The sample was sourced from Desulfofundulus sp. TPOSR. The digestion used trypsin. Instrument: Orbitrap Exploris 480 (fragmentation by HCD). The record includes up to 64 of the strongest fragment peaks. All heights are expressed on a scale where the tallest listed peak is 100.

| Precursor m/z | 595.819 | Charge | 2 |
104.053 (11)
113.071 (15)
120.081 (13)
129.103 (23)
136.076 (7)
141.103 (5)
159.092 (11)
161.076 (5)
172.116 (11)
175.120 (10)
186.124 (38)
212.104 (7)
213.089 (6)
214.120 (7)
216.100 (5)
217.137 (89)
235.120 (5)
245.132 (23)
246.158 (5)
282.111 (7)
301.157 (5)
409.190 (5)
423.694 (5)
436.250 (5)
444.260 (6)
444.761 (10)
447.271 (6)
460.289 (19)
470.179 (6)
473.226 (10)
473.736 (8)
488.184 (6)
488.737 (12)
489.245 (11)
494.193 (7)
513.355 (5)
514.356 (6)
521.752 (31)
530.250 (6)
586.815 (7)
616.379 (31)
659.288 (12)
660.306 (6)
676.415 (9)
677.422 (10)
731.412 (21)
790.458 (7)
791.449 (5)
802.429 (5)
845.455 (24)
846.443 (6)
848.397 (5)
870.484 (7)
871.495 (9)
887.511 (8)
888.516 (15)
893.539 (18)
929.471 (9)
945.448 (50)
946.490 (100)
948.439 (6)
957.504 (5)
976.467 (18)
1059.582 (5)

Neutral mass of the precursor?
1189.623 Da, where the mass equals 2 times (m/z − 1.00728).

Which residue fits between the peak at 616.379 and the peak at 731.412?
The residue matching the gap of 115.033 is aspartate (D), residue mass 115.027.

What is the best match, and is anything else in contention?
1. MITNDGVTIAR, 0.99

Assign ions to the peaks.
104.053 → imm. M
175.120 → y(1)
216.100 → internal TN
217.137 → a(2)
245.132 → b(2)
246.158 → y(2)
460.289 → y(4)
586.815 → p-H2O++
616.379 → y(6)
731.412 → y(7)
845.455 → y(8)
929.471 → y(9)-NH3
946.490 → y(9)
1059.582 → y(10)

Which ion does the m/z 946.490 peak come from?
At m/z 946.490 the ion is y(9), which denotes the last 9 residues (TNDGVTIAR), charge 1+.